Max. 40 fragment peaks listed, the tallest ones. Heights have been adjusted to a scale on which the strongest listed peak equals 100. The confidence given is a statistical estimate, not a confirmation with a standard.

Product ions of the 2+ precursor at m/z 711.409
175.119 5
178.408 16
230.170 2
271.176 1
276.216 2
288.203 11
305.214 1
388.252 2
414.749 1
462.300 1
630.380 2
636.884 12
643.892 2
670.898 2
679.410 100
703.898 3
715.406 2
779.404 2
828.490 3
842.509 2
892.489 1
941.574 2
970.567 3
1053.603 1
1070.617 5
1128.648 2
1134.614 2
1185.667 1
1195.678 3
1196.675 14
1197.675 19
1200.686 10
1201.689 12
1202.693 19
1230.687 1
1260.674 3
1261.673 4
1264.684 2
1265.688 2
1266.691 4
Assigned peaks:
175.119 → y1 +R
288.203 → y2 +L
842.509 → y7
970.567 → y8 +Q
779.404 → b4
892.489 → b5 +L
1134.614 → b7 +LE
271.176 → y2-NH3
715.406 → b4-CH4SO
828.490 → b5-CH4SO
941.574 → b6-CH4SO
1070.617 → b7-CH4SO
679.410 → prec-CH4SO^2
305.214 → cleaved tag
Match: [+304.2071]-M[+15.9949]QAQLLELR
Certainty: very likely, 90%
Explained intensity: 50%
Cleavages seen: 6 of 8
From protein: GRIP1-associated protein 1 (GRIPAP1, Q4V328)
Protein positions: 13-21
Species: Homo sapiens
Order not fixed by the main ion series: A3-Q4, L6-E7

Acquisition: The sample material stems from Homo sapiens. Sample conditions: strain: HCT116; material: cell lysate; extract: soluble fraction after 48-58 °C heat gradient; multiplexed treatments: water control, O-acetyl-ADP-ribose, ADP-ribose, nicotinamide, NAD, AMP (1 mM each). Proteins were proteolysed with trypsin. MS2 spectra: HCD, acquired on Orbitrap Fusion Lumos.